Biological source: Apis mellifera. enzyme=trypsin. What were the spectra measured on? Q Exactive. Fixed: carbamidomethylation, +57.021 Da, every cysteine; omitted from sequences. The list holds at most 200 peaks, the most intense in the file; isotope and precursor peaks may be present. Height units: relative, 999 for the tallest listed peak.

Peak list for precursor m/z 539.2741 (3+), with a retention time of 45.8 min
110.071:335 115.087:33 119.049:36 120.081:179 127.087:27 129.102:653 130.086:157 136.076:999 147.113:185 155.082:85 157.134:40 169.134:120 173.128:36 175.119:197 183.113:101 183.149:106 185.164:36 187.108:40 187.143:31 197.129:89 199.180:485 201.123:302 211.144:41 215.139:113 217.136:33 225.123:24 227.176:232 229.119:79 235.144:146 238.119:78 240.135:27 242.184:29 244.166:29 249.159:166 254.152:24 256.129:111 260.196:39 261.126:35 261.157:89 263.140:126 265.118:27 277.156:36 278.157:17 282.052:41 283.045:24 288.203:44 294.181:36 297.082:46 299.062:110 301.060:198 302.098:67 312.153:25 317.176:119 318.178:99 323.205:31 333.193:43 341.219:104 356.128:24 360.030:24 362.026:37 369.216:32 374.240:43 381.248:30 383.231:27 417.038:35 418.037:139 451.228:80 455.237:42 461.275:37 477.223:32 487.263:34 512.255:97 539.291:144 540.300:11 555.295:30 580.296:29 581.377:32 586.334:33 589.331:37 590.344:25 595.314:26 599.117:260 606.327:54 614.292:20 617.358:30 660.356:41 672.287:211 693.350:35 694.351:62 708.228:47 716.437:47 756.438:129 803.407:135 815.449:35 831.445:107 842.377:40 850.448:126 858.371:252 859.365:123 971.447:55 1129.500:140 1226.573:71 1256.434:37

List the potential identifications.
{"IIYPGTLWCGHGNK": 0.99}

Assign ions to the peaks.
[(147.113, "y1"), (261.157, "y2"), (455.237, "y4"), (512.255, "y5"), (672.287, "y6"), (858.371, "y7"), (971.447, "y8"), (1129.500, "y10"), (1226.573, "y11"), (227.176, "b2"), (129.102, "y1-18"), (130.086, "y1-17"), (199.180, "a2"), (238.119, "internal PGT-18"), (256.129, "internal PGT"), (369.216, "internal PGTL"), (555.295, "internal PGTLW"), (110.071, "immonium H"), (136.076, "immonium Y")]

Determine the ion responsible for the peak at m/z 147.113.
m/z 147.113 represents y1, namely the last residue (K), charge 1+.

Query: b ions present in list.
b2.

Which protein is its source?
Phospholipase A2 (P00630), residues 34 to 47.

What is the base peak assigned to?
The m/z 136.076 peak is immonium Y, meaning the immonium ion of tyrosine.